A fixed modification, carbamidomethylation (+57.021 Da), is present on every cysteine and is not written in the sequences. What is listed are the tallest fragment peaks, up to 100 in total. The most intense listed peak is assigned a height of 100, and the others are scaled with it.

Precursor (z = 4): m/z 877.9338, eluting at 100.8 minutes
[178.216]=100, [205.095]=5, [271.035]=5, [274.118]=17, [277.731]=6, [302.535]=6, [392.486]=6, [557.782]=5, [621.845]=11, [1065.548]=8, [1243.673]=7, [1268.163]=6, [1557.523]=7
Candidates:
1) SWIEEQAMGSFLSVAK(+114.04)GSDEPPVFLEIHYK, 60%
Peak assignments: b2 = 274.118 | y10^2+ = 621.845 | y18^2+ = 1065.548

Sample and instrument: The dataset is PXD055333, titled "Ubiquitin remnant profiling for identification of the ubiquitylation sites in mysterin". The sample analysed here came from Homo sapiens. Sample details: strain: HEK293T; material: cells; genotype: mysterin RING finger and RZ finger mutant (H4014N/H4509A) overexpression; extract: K-ε-GG ubiquitin remnant peptide enrichment. Proteins were subjected to digestion with trypsin. Precursors were fragmented using HCD; instrument: Orbitrap Fusion Lumos.